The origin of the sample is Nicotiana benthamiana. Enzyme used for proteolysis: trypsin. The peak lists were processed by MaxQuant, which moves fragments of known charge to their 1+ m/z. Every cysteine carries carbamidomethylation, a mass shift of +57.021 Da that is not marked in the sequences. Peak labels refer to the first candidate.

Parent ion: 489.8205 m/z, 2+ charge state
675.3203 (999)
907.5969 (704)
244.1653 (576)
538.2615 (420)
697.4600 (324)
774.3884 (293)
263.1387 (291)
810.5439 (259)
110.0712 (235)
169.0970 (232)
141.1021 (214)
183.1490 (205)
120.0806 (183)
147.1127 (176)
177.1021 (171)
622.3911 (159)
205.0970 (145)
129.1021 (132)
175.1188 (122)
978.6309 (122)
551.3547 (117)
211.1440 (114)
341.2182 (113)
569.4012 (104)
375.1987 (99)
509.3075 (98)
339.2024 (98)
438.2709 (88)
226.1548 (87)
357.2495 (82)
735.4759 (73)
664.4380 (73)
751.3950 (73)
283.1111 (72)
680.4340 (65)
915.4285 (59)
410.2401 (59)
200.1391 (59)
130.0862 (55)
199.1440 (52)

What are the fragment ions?
129.10 y1-H2O
130.09 y1-NH3
141.10 a2
147.11 y1
169.10 b2
183.15 int PI-CO
211.14 int PI
226.15 y2-H2O
244.17 y2
339.20 int PIQ
341.22 int IQV
357.25 y3
410.24 b4
438.27 int PIQV
509.31 b5
551.35 int PIQVI
569.40 y5
622.39 b6
664.44 int PIQVII
680.43 y6-NH3
697.46 y6
735.48 b7
810.54 y7
907.60 y8
978.63 parent

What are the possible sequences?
{"APIQVIIPK": "near certain"}

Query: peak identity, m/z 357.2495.
m/z 357.2495: y3, the last 3 residues (IPK), charge 1+.

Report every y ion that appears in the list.
y1, y2, y3, y5, y6, y7 and y8.